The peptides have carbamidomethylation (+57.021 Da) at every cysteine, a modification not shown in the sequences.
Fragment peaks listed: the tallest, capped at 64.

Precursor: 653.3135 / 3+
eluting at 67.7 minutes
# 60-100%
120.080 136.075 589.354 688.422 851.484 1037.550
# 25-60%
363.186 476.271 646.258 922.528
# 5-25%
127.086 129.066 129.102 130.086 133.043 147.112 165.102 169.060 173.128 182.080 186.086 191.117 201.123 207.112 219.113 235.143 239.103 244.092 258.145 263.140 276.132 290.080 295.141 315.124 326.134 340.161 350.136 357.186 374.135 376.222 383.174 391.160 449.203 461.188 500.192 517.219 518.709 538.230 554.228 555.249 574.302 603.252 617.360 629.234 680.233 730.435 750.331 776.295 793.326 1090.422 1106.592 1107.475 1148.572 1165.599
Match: GQK[+43.0058]CEFQDAYVLLSEK (probable, 90%)
Molecular formula: C85H132N22O29S
Share of listed intensity explained: 84%
Bond coverage: 13 of 15
Source protein: 60 kDa heat shock protein, mitochondrial (HSPD1, P10809)
Organism: Homo sapiens
Order taken from the database: G1-Q2, S14-E15
Fragment assignments: 120.080 is imm. F | 129.102 is y1-H2O+ | 130.086 is y1-NH3+ | 133.043 is imm. C(cam) | 136.075 is imm. Y | 147.112 is y1+ | 169.060 is b2-NH3+ | 173.128 is int LS-CO | 186.086 is b2+ | 201.123 is int LS | 235.143 is int YV-CO | 244.092 is int QD | 258.145 is y2-H2O+ | 263.140 is int YV | 276.132 is int FQ | 290.080 is int CE | 340.161 is b3-NH3+ | 350.136 is int DAY | 357.186 is b3+ | 363.186 is y3+ | 376.222 is int YVL | 391.160 is int FQD | 449.203 is int DAYV | 476.271 is y4+ | 500.192 is b4-NH3+ | 517.219 is b4+ | 518.709 is b8++ | 554.228 is b9++ | 574.302 is y10-H2O++ | 589.354 is y5+ | 629.234 is b5-NH3+ | 646.258 is b5+ | 688.422 is y6+ | 776.295 is b6-NH3+ | 793.326 is b6+ | 851.484 is y7+ | 922.528 is y8+ | 1037.550 is y9+ | 1090.422 is b9-NH3+ | 1148.572 is y10-NH3+ | 1165.599 is y10+

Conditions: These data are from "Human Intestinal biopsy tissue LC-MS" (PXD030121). The sample comes from Homo sapiens. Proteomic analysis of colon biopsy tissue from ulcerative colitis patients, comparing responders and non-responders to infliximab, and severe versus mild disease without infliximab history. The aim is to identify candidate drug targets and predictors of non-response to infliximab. Sample details: material: colon biopsy tissue; clinical group: severe ulcerative colitis; treatment: none (no infliximab history). Cleaved with trypsin. Spectra were recorded on Orbitrap Exploris 480 using HCD fragmentation.